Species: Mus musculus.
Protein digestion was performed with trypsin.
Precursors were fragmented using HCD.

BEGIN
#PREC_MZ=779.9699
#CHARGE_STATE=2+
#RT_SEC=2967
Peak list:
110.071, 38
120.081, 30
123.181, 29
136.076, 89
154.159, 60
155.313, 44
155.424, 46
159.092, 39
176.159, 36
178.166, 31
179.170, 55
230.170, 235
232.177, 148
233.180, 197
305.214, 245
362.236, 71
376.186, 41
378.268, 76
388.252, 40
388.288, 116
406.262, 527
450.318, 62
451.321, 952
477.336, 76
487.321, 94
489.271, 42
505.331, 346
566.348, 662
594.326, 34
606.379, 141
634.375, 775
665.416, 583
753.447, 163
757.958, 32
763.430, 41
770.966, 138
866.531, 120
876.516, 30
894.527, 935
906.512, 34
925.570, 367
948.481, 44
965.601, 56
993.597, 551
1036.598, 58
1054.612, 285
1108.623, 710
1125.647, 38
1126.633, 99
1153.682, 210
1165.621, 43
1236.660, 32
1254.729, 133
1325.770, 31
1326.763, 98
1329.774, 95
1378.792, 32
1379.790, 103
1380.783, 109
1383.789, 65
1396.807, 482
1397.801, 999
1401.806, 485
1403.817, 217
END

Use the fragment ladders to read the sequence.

For precursor m/z 779.9699 and charge 2+: neutral mass 1557.925 Da.

From the C-terminus, the y series, with water plus one proton (19.018) as its origin:
y1 451.321: +432.303 = K(+304.21)
y2 566.348: +115.027 = D
y3 665.416: +99.068 = V
y5 925.570: +260.154 = a gap consistent with F + L/I
y6 1054.612: +129.042 = E
y7 1153.682: +99.070 = V
Delta mass, final y ion to intact peptide (MH+): 405.25 = T with the terminal +304.21

b ions read from the N-terminal end; the starting point is a proton (1.007):
b1 406.262: +405.255 = T with the terminal +304.21
b2 505.331: +99.069 = V
b3 634.375: +129.044 = E
b5 894.527: +260.152 = a gap consistent with F + L/I
b6 993.597: +99.070 = V
b7 1108.623: +115.026 = D
The gap from the last b ion to the whole peptide (MH+, less water) is 432.30, which corresponds to K(+304.21)

The steps fix [TMTpro]-TVE(260.152 Da)VDK[TMTpro], where a mass stands for residues that they leave open.

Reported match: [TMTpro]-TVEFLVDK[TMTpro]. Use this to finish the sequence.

FL weighs 260.152, for the gap of 260.152.
Total: 1557.926 Da calculated, 1557.925 Da from the precursor.

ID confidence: 0.99
Fragment assignments:
- imm F, 120.081
- tag ion, 305.214
- internal-VEF, 376.186
- a1, 378.268
- b1, 406.262
- y1, 451.321
- a2, 477.336
- b2-H2O, 487.321
- internal-VEFL, 489.271
- b2, 505.331
- y2, 566.348
- a3, 606.379
- b3, 634.375
- y3, 665.416
- b4-H2O, 763.430
- prec-H2O²⁺, 770.966
- a5, 866.531
- b5-H2O, 876.516
- b5, 894.527
- y5, 925.570
- a6, 965.601
- b6, 993.597
- y6-H2O, 1036.598
- y6, 1054.612
- b7, 1108.623
- y7, 1153.682